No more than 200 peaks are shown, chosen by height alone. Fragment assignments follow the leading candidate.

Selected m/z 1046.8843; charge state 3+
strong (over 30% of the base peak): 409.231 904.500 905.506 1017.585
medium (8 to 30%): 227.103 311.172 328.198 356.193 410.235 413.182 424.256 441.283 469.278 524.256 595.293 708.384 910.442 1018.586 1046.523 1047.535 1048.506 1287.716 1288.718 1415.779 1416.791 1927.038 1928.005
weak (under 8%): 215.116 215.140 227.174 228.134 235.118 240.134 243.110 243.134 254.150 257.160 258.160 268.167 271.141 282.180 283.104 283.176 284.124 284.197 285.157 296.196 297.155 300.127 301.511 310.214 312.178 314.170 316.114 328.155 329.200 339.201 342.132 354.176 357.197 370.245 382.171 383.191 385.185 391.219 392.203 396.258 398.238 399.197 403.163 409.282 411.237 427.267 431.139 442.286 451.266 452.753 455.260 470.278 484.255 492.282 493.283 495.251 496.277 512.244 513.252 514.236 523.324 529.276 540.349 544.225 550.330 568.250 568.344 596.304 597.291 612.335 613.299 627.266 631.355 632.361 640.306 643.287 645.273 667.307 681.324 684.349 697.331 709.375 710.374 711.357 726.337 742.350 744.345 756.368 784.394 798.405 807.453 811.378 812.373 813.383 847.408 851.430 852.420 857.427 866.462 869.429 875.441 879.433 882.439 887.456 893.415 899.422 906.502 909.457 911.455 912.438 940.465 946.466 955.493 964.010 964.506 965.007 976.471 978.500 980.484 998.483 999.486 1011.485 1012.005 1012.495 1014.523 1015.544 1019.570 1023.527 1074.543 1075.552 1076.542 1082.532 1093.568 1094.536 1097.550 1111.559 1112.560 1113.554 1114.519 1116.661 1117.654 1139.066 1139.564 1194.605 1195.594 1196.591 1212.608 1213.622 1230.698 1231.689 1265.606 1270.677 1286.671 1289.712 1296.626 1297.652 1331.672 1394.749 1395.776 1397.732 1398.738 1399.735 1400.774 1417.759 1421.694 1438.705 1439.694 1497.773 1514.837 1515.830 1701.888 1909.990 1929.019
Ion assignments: 409.231 is y3 +PHR | 524.256 is y4 +D | 595.293 is y5 +A | 708.384 is y6 +L | 807.453 is y7 +V | 904.500 is y8 +P | 452.753 is y8²⁺ | 1017.585 is y9 +L | 1116.661 is y10 +V | 1230.698 is y11 +N | 1287.716 is y12 +G | 1415.779 is y13 +Q | 1514.837 is y14 +V | 1927.038 is y17 +PEW | 964.010 is y17²⁺ | 1014.523 is y18²⁺ +T | 243.110 is b4 | 356.193 is b5 +L | 469.278 is b6 +L | 568.344 is b7 +V | 798.405 is b9 +DD | 869.429 is b10 +A | 998.483 is b11 +E | 1111.559 is b12 +L | 1212.608 is b13 +T | 1438.705 is b15 +PE | 391.219 is y3-H2O | 392.203 is y3-NH3 | 1270.677 is y12-NH3 | 1398.738 is y13-NH3 | 1909.990 is y17-NH3 | 955.493 is y17-NH3²⁺ | 451.266 is b6-H2O | 550.330 is b7-H2O | 851.430 is b10-H2O | 980.484 is b11-H2O | 1093.568 is b12-H2O | 1194.605 is b13-H2O | 215.116 is a4 | 328.198 is a5 | 441.283 is a6 | 540.349 is a7 | 215.140 is int LT | 227.103 is int PE | 227.174 is int LL | 228.134 is int VQ | 235.118 is int PH | 243.134 is int EL | 271.141 is int GNV | 284.124 is int ADP | 284.197 is int GLL | 285.157 is int VQG | 310.214 is int VLP | 314.170 is int AEL | 316.114 is int DAE | 399.197 is int VQGN | 409.282 is int VLPV | 413.182 is int PEW | 424.256 is int NVLP | 431.139 is int DDAE | 496.277 is int PVLAD | 640.306 is int PEWVQ | 697.331 is int PEWVQG | 329.200 is a5 iso1 | 357.197 is b5 iso1 | 410.235 is y3 iso1 | 411.237 is y3 iso2 | 442.286 is a6 iso1 | 470.278 is b6 iso1 | 905.506 is y8 iso1 | 906.502 is y8 iso2 | 964.506 is y17²⁺ iso1 | 965.007 is y17²⁺ iso2 | 999.486 is b11 iso1 | 1018.586 is y9 iso1 | 1112.560 is b12 iso1 | 1113.554 is b12 iso2 | 1288.718 is y12 iso1 | 1289.712 is y12 iso2 | 1399.735 is y13-NH3 iso1 | 1416.791 is y13 iso1 | 1515.830 is y14 iso1
Sequence: AGGGLLVDDAELTPEWVQGNVLPVLADPHR [high]
Molecular formula: C140H220N38O44
Share of listed intensity explained: 65%
Bonds covered: 22 of 29
From protein: UDP-N-acetylglucosamine--N-acetylmuramyl-(pentapeptide) pyrophosphoryl-undecaprenol N-acetylglucosamine transferase (murG, A0ABY6I3R8)
Residues: 301-330

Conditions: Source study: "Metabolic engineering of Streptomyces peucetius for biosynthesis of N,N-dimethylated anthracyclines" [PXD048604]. Sample species: Streptomyces peucetius subsp. caesius. The industrial Streptomyces peucetius strain G001 was engineered with aclarubicin and rhodomycin pathway genes and a dnrS deletion to produce N,N-dimethylated anthracyclines. Label-free quantitative proteomics of the engineered strain MAG304, grown in E1 medium and harvested after 2, 3 or 4 days, was used to check whether the P450 DoxA is abundant enough. The protease here was trypsin. Precursors were fragmented using HCD; instrument: Q Exactive HF.